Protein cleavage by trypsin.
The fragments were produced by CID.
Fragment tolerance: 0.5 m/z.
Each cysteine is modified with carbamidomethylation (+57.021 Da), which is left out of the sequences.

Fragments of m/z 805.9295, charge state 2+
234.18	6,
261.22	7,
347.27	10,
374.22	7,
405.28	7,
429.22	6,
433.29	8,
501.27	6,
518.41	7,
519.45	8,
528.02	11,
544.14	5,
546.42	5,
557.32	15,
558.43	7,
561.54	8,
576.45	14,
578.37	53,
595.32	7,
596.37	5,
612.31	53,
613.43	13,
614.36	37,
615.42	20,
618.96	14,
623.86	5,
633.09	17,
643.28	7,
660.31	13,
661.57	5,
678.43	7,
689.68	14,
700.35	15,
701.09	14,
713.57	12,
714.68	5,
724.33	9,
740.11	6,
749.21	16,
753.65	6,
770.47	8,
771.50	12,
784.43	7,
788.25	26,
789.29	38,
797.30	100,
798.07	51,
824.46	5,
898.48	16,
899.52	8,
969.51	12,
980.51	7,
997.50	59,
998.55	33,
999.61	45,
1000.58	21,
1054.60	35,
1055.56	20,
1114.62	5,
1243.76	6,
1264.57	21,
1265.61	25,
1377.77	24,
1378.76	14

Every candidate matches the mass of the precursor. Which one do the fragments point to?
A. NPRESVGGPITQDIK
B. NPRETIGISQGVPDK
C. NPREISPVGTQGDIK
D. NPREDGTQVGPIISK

It's D: NPREDGTQVGPIISK.

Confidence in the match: 99%
Annotation: y2 = 234.18; y3 = 347.27; b10²⁺ = 528.02; y5 = 557.32; y5 iso1 = 558.43; b11²⁺ = 576.45; b5-NH3 = 595.32; b5 = 612.31; b5 iso1 = 613.43; y6 = 614.36; b12²⁺ = 633.09; b13²⁺ = 689.68; y13²⁺ = 700.35; y7 = 713.57; y7 iso1 = 714.68; y14-H2O²⁺ = 740.11; y14²⁺ = 749.21; b7 = 770.47; p-H2O²⁺ = 797.30; y8-NH3 = 824.46; b8 = 898.48; b8 iso1 = 899.52; a9 = 969.51; b9-NH3 = 980.51; b9 = 997.50; b9 iso1 = 998.55; y10 = 999.61; y10 iso1 = 1000.58; b10 = 1054.60; b10 iso1 = 1055.56; y11 = 1114.62; y12 = 1243.76; b12 = 1264.57; b13 = 1377.77; b13 iso1 = 1378.76